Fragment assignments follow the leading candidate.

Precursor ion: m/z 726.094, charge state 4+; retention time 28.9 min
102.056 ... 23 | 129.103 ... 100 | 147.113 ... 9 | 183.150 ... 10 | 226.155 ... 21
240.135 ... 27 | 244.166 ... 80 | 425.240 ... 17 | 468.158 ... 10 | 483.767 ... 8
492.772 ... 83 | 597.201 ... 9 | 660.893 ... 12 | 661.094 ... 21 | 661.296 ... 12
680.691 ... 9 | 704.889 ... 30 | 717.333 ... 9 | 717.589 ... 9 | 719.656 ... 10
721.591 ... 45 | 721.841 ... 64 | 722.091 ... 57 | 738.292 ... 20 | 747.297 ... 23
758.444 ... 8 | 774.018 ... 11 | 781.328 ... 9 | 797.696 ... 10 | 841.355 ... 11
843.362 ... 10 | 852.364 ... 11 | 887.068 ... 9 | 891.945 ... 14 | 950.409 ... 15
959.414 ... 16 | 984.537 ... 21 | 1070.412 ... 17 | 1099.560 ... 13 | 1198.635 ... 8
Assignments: 147.113 y1; 244.166 y2; 758.444 y6; 984.537 y8; 492.772 y8(2+); 1099.560 y9; 1198.635 y10; 704.889 y12(2+); 891.945 y16(2+); 747.297 b14(2+); 852.364 b16(2+); 959.414 b18(2+); 129.103 y1-H2O; 226.155 y2-H2O; 483.767 y8-H2O(2+); 738.292 b14-H2O(2+); 843.362 b16-H2O(2+); 950.409 b18-H2O(2+); 102.056 a1; 721.591 precursor-H2O(4+); 721.841 precursor-NH3(4+); 425.240 internal-DPIV; 722.091 precursor-NH3(4+) M+1
Putative IDs:
#1 EGDSEKESEKSDGDPIVDPEKEKEPK [0.90]
Calculated mass: 2900.3411 Da
Bonds covered: 8 of 25
Residues whose order the peaks leave open: E1-K10, S11-D14, P15-I16, P19-E20, K21-E24

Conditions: The sample comes from Homo sapiens. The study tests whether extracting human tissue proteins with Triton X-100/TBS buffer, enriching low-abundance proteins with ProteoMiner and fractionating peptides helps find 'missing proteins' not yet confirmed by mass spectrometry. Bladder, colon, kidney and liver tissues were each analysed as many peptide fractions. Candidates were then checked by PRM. Sample details: material: bladder tissue; method: LC-MS/MS, Q Exactive HF. The protein sample was treated with trypsin for digestion. Frag. method: HCD.